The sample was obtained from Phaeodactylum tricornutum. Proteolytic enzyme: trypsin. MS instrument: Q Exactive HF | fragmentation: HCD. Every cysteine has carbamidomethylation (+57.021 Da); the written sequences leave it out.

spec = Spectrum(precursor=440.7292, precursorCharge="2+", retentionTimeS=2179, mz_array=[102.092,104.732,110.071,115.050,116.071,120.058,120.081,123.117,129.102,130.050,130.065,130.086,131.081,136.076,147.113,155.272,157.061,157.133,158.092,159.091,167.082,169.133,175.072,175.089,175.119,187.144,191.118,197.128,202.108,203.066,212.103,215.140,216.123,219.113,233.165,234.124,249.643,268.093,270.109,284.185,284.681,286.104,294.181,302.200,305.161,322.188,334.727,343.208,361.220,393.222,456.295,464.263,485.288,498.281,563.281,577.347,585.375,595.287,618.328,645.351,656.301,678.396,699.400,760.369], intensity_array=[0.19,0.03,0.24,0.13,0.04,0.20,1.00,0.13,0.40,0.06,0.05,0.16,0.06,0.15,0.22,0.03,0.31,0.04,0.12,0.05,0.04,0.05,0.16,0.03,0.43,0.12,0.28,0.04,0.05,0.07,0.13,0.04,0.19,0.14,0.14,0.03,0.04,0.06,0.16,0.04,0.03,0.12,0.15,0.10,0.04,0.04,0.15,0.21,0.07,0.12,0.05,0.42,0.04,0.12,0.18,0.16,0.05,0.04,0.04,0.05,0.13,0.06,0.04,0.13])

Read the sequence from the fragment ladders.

The precursor m/z of 440.7292 at charge 2+ translates to a neutral mass of 879.444 Da.

y ladder, starting at 19.018 for water plus a proton, read from the C-terminus:
y1 175.119: +156.101 = R
y2 322.188: +147.069 = F
y3 393.222: +71.034 = A
y4 464.263: +71.041 = A
y5 577.347: +113.084 = L/I
y6 678.396: +101.049 = T
From: last y ion; to: whole peptide (MH+); difference: 202.06 = a gap consistent with D + S

Result: [202.06 Da]TLAAFR, incomplete where a mass is shown. Mass does not tell L from I, so L stands for either.

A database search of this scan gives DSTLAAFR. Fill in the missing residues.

DS weighs 202.059, for the gap of 202.06.
Calculated mass 879.445 Da; observed 879.444 Da.

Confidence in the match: high
Matched peaks:
  120.081 immonium F
  158.092 y1-NH3
  175.072 a2
  175.119 y1
  203.066 b2
  286.104 b3-H2O
  305.161 y2-NH3
  322.188 y2
  393.222 y3
  464.263 y4
  577.347 y5
  678.396 y6